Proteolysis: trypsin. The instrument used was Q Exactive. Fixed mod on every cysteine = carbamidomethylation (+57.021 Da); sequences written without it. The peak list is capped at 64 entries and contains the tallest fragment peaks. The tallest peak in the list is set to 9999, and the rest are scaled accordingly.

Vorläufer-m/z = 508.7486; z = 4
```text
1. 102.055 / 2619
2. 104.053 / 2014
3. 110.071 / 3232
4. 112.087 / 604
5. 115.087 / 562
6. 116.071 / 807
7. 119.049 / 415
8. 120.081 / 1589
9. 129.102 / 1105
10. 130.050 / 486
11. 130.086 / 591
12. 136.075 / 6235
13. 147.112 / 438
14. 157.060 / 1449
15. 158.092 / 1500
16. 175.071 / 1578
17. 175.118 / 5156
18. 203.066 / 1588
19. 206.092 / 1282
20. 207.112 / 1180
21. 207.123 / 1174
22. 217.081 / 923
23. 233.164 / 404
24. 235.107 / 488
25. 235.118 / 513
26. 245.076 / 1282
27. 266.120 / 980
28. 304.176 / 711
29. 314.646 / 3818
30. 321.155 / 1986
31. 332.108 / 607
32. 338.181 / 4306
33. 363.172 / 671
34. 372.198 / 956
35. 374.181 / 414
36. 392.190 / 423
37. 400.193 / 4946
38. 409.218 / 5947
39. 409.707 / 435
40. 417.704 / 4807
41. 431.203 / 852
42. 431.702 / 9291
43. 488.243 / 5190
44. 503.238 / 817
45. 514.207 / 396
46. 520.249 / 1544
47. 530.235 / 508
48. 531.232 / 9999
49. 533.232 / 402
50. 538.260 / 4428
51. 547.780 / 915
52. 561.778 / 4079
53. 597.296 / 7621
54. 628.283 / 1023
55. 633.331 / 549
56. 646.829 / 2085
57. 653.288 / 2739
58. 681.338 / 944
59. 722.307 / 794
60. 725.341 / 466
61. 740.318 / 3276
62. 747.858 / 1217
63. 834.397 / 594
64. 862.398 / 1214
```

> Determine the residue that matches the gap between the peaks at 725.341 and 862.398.
The distance between the peaks is 137.057, which fits the residue mass of histidine (H), 137.059.

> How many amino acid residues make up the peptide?
Residues: 17.

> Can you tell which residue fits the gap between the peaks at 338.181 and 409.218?
The match is alanine (A): gap 71.037, residue mass 71.037.

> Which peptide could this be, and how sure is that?
RNEMPPHLFAVSDEAYR (99%)

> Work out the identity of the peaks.
175.118: y1, 338.181: y2, 409.218: y3, 538.260: y4, 653.288: y5, 740.318: y6, 400.193: b3, 531.232: b4, 266.120: b4^2, 628.283: b5, 314.646: b5^2, 725.341: b6, 363.172: b6^2, 862.398: b7, 431.702: b7^2, 488.243: b8^2, 561.778: b9^2, 597.296: b10^2, 646.829: b11^2, 747.858: b13^2, 158.092: y1-17, 321.155: y2-17, 392.190: y3-17, 520.249: y4-18, 722.307: y6-18, 514.207: b4-17, 681.338: b12-18^2, 372.198: a3, 503.238: a4, 834.397: a7, 175.071: internal SD-28, 203.066: internal SD, 207.112: internal AY-28, 207.123: internal PH-28, 217.081: internal DE-28, 235.107: internal AY, 235.118: internal PH, 245.076: internal DE, 332.108: internal SDE, 102.055: immonium E, 104.053: immonium M, 110.071: immonium H, 112.087: immonium R-17, 120.081: immonium F, 136.075: immonium Y

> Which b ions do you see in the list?
b3, b4, b5, b6, b7, b8, b9, b10, b11 and b13.

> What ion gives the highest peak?
That's b4 at m/z 531.232, in other words the first 4 residues (RNEM), charge 1+.

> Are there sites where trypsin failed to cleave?
Missed cleavages: 1; C-terminal to R1.